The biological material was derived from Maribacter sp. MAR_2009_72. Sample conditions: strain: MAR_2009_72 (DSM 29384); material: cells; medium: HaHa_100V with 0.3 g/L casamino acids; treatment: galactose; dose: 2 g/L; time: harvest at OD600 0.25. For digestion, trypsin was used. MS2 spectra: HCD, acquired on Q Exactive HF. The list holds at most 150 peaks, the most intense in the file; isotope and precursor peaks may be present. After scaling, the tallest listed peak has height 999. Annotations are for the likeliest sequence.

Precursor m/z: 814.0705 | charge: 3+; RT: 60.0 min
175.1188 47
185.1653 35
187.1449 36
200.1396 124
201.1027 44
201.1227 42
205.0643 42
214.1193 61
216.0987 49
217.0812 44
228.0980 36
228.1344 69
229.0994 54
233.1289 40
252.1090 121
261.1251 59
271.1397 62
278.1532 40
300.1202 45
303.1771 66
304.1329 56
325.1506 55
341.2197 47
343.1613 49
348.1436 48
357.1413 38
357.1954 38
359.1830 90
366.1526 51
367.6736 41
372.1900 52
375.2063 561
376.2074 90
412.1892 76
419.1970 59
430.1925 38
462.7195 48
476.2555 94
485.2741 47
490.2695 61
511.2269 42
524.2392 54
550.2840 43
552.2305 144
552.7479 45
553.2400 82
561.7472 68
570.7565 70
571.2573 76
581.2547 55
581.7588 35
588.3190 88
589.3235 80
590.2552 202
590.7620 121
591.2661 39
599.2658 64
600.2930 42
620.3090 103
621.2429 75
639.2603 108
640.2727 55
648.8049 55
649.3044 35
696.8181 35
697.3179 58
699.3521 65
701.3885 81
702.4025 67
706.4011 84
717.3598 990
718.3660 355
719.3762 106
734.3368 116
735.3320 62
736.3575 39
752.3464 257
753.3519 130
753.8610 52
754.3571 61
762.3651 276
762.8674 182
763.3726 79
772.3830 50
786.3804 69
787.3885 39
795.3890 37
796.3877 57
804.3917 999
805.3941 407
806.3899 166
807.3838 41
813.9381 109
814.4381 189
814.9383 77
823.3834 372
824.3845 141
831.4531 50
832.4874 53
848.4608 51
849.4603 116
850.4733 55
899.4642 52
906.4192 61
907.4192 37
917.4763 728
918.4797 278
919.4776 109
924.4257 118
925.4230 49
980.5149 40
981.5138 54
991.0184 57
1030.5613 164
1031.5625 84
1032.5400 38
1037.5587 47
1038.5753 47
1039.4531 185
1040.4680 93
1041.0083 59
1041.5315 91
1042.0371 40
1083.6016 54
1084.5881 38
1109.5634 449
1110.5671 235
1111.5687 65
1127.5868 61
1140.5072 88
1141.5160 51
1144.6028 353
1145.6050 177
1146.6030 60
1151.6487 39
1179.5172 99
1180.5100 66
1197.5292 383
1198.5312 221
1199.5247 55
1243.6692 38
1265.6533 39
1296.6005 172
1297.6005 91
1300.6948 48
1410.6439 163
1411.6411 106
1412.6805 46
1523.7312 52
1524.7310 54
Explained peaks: 200.1396: internal NL-CO; 201.1227: internal SL; 214.1193: internal VN; 217.0812: internal TD; 228.1344: internal NL; 229.0994: internal PM; 252.1090: b2; 261.1251: y2-NH3; 271.1397: internal GVN; 278.1532: y2; 341.2197: internal NLL; 343.1613: internal PGST; 348.1436: b3-H2O; 357.1954: y3-H2O; 359.1830: y7^2+; 366.1526: b3; 367.6736: b6-H2O^2+; 372.1900: internal TGVN; 375.2063: y3; 376.2074: y3 iso1; 462.7195: b8^2+; 476.2555: y4; 511.2269: b9-H2O^2+; 524.2392: a4; 552.2305: b4; 561.7472: b10-H2O^2+; 570.7565: b10^2+; 571.2573: internal PGSTPM; 599.2658: b11^2+; 620.3090: y6; 639.2603: b5; 648.8049: b12^2+; 649.3044: b12^2+ iso1; 696.8181: b13-H2O^2+; 697.3179: b13-H2O^2+ iso1; 699.3521: y7-H2O; 717.3598: y7; 718.3660: y7 iso1; 734.3368: b6-H2O; 752.3464: b6; 753.3519: b6 iso1; 754.3571: b6 iso2; 762.3651: b14^2+; 762.8674: b14^2+ iso1; 763.3726: b14^2+ iso2; 786.3804: y8-H2O; 787.3885: y8-H2O iso1; 795.3890: a7; 804.3917: y8; 805.3941: y8 iso1; 823.3834: b7; 824.3845: b7 iso1; 899.4642: y9-H2O; 906.4192: b8-H2O; 907.4192: b8-H2O iso1; 917.4763: y9; 918.4797: y9 iso1; 919.4776: y9 iso2; 924.4257: b8; 925.4230: b8 iso1; 1030.5613: y10; 1031.5625: y10 iso1; 1039.4531: b9; 1127.5868: y11-NH3; 1140.5072: b10; 1141.5160: b10 iso1; 1144.6028: y11; 1145.6050: y11 iso1; 1146.6030: y11 iso2; 1179.5172: b11-H2O; 1197.5292: b11; 1198.5312: b11 iso1; 1199.5247: b11 iso2; 1243.6692: y12; 1296.6005: b12; 1297.6005: b12 iso1; 1300.6948: y13; 1410.6439: b13; 1411.6411: b13 iso1; 1523.7312: b14; 1524.7310: b14 iso1
Possible sequences:
1. HNNWSLATDTGVNLLSPGSTPMK	high
Modified residues: none; Chemical formula: C105H166N30O35S; Mass error: +1.8 ppm; Matched intensity: 70%; Bond coverage: 19 of 22; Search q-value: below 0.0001; Order taken from the database: H1-N2, G18-S19, M22-K23